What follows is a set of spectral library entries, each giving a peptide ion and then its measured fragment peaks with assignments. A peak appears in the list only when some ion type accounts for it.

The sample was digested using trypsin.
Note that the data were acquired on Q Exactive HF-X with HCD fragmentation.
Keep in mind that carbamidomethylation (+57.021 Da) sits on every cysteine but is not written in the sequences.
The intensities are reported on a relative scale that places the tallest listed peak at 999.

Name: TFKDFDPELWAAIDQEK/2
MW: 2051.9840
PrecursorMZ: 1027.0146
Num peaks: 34
120.08 57 immonium F
129.10 862 y1-H2O
147.12 124 y1
221.13 224 a2
244.13 80 internal KD
249.13 90 b2
258.15 69 y2-H2O
377.22 55 b3
386.21 100 y3-H2O
387.19 96 y3-NH3
391.20 59 internal FKD
404.22 98 y3
474.24 67 b4-H2O
492.25 305 b4
506.23 274 internal KDFD
519.25 329 y4
611.32 64 a5
632.33 132 y5
639.32 199 b5
668.34 58 internal PELWAA
703.37 238 y6
736.34 61 b6-H2O
754.35 737 b6
774.41 279 y7
902.95 313 y15^2+
960.49 245 y8
1018.01 83 prec-H2O^2+
1073.58 105 y9
1093.53 85 b9
1299.68 999 y11
1350.64 56 b11
1414.70 198 y12
1561.79 112 y13
1676.80 136 y14
Confidence: 99%

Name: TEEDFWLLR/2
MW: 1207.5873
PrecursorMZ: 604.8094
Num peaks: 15
102.06 80 immonium E
120.08 365 immonium F
159.09 63 immonium W
175.12 242 y1
203.11 999 a2
213.09 54 b2-H2O
231.10 597 b2
288.21 199 y2
401.29 250 y3
587.38 307 y4
734.44 394 y5
849.47 355 y6
960.50 97 y7-H2O
978.52 945 y7
1107.55 68 y8
Confidence: 99%

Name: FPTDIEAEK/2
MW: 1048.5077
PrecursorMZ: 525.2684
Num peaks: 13
120.08 554 immonium F
129.10 567 y1-H2O
130.09 330 y1-NH3
147.11 745 y1
217.14 199 a2
245.13 108 b2
347.20 84 y3
451.73 999 y8^2+
516.26 82 prec-H2O^2+
589.33 119 y5
704.36 178 y6
805.40 543 y7
902.46 229 y8
Confidence: 95%

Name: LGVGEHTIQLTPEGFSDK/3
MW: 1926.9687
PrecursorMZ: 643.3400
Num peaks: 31
101.07 82 immonium Q
110.07 114 immonium H
120.08 165 immonium F
129.10 285 y1-H2O
130.09 92 y1-NH3
147.11 228 y1
171.12 164 b2
175.07 495 internal SD-CO
185.06 109 internal SD-H2O
187.15 75 internal TI-CO
203.07 254 internal SD
215.14 73 internal TI
227.11 74 internal PE
349.18 101 y3
390.19 374 y7^2+
468.26 189 b9^2+
553.27 251 y5
575.33 115 b11^2+
668.36 199 y12^2+
682.31 109 y6
694.37 77 b7
761.36 85 y7-H2O
779.37 999 y7
807.45 98 b8
863.40 76 y8-NH3
880.42 181 y8
907.96 82 y17^2+
908.47 105 y17^2+ iso1
935.51 309 b9
993.50 96 y9
1048.59 110 b10
Confidence: 99%